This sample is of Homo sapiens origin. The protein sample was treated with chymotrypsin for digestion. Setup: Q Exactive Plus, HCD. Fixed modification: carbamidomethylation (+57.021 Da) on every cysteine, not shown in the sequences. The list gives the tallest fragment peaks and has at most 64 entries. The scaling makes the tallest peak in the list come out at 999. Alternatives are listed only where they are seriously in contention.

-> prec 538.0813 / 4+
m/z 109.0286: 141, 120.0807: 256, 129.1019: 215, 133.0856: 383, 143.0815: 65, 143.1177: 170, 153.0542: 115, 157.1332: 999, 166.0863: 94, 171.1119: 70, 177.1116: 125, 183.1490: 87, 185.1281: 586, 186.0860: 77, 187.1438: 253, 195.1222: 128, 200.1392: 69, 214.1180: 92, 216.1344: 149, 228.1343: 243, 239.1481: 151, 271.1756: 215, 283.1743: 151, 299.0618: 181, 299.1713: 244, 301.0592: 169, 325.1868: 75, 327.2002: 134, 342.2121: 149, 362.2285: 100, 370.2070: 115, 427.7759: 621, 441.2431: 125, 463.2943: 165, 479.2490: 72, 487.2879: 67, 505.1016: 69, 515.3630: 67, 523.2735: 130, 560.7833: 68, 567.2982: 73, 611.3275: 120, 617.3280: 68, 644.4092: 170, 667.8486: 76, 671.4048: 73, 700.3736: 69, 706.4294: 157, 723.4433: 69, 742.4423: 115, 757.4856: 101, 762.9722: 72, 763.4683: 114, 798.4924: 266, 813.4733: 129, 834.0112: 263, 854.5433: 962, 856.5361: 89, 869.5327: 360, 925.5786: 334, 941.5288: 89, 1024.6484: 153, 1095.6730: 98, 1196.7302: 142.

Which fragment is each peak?
y4 = 515.3630; y5 = 644.4092; y6 = 757.4856; y7 = 854.5433; y7(2+) = 427.7759; y8 = 925.5786; y8(2+) = 463.2943; y9 = 1024.6484; y10 = 1095.6730; y11 = 1196.7302; y13(2+) = 706.4294; y14(2+) = 762.9722; y15(2+) = 798.4924; y16(2+) = 834.0112; y17(2+) = 869.5327; b2 = 185.1281; b4 = 299.1713; a2 = 157.1332; a4 = 271.1756; int(AA) = 143.0815; int(GI-28) = 143.1177; int(GI) = 171.1119; int(AGG) = 186.0860; int(AAA) = 214.1180; int(SK) = 216.1344; int(GGI) = 228.1343; int(IAAA) = 327.2002; int(PIERVK) = 723.4433; y14(2+) isotope = 763.4683

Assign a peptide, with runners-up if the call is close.
LAGGIAAAISKTAVAPIERVKL
Estimated probability: 0.99